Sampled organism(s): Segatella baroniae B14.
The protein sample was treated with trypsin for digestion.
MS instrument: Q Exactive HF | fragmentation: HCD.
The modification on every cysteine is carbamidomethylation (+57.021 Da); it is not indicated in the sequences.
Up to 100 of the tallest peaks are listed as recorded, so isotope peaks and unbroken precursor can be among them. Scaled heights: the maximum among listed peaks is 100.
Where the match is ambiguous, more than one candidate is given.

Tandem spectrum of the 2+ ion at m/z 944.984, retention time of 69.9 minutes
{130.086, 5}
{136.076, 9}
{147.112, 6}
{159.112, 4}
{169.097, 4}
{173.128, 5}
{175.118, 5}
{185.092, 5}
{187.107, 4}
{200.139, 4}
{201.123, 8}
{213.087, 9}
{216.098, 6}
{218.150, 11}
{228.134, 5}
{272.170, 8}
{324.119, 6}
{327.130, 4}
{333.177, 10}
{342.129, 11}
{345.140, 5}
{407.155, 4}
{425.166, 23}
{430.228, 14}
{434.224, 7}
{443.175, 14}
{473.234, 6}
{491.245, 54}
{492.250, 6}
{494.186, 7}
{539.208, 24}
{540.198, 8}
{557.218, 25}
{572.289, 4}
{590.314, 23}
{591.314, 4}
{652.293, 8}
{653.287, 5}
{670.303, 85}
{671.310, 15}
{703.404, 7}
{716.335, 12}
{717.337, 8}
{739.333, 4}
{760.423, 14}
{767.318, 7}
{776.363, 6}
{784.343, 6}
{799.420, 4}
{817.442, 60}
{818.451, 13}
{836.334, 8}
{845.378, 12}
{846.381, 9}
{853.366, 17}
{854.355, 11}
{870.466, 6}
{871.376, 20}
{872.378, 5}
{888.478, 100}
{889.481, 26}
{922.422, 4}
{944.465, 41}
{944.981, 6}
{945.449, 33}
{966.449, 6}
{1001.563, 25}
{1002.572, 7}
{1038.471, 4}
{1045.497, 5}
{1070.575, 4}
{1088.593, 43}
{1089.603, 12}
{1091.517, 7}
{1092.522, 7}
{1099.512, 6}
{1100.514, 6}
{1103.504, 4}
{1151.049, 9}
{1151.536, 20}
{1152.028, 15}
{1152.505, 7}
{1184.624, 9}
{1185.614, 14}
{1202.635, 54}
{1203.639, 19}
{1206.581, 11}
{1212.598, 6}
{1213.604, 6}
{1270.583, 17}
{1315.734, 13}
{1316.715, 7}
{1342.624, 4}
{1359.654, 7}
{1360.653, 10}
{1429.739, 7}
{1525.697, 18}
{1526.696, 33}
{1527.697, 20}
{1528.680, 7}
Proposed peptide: QTETNLNSIAGGLVGTDAK (prob. 0.99)
Intensity explained: 57% | Bonds covered: 13 of 18 | Residues the ladder does not order: Q1-L6
Identified fragments: 147.11 [y1], 218.15 [y2], 333.18 [y3], 434.22 [y4], 491.25 [y5], 590.31 [y6], 703.40 [y7], 760.42 [y8], 817.44 [y9], 888.48 [y10], 1001.56 [y11], 1088.59 [y12], 1202.64 [y13], 130.09 [y1-NH3], 200.14 [y2-H2O], 201.12 [y2-NH3], 473.23 [y5-H2O], 870.47 [y10-H2O], 1070.58 [y12-H2O], 1184.62 [y13-H2O], 1185.61 [y13-NH3], 213.09 [b2-NH3], 342.13 [b3-NH3], 443.18 [b4-NH3], 557.22 [b5-NH3], 670.30 [b6-NH3], 784.34 [b7-NH3], 871.38 [b8-NH3], 944.98 [prec(2+)], 216.10 [int(TN)], 228.13 [int(NL)], 327.13 [int(ETN-H2O)], 345.14 [int(ETN)], 492.25 [y5 M+1], 591.31 [y6 M+1], 671.31 [b6-NH3 M+1], 818.45 [y9 M+1], 872.38 [b8-NH3 M+1], 889.48 [y10 M+1], 1002.57 [y11 M+1], 1089.60 [y12 M+1], 1203.64 [y13 M+1]